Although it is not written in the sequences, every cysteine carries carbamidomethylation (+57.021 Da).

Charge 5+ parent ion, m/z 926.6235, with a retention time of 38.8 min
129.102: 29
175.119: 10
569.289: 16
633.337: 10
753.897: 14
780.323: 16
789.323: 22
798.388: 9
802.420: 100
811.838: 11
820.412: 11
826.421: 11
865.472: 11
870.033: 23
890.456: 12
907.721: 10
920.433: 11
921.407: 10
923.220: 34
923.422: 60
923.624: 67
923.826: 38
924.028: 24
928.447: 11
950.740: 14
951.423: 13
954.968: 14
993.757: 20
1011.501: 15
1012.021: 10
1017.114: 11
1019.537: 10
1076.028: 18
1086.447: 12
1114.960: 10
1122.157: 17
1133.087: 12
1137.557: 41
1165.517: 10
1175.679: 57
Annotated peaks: [(923.624, "precursor-NH3^5 2nd isotope"), (923.422, "precursor-NH3^5 isotope"), (1137.557, "y_10+"), (923.826, "precursor-NH3^5 3rd isotope"), (923.220, "precursor-NH3^5"), (870.033, "b_21+++"), (789.323, "b_19+++"), (1076.028, "y_19++"), (1122.157, "b_28+++"), (569.289, "y_10++"), (1011.501, "y_18++"), (954.968, "y_17++"), (950.740, "b_23+++"), (890.456, "y_16++"), (1086.447, "b_17++"), (1017.114, "b_25+++"), (826.421, "y_15++"), (811.838, "b_13++"), (907.721, "b_22+++"), (633.337, "y_11++"), (1114.960, "b_18++"), (175.119, "y_1+"), (798.388, "y_7+")]
Peptide candidates:
- FNEDRDFQGNHFDQYEEGHLEIEQASLDKPIESDNIGHR | 90%
Mods: none
Calculated monoisotopic mass: 4628.0865 Da
Precursor error: -1.2 ppm
Bonds covered: 14 of 38
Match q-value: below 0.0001
Protein: G patch domain-containing protein 8 (GPATCH8, Q9UKJ3)
Protein's organism: Homo sapiens
Precursor neutral mass: 4628.081 Da
Order taken from the database: F1-D13, Q14-E17, S26-D28, P30-E32, S33-H38

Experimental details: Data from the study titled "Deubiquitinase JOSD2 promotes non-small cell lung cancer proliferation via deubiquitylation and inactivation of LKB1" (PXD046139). Biological source: Homo sapiens. Recorded for this sample: material: cell lysate affinity pull-down. Digestion protease: trypsin. Instrument: Q Exactive Plus, HCD.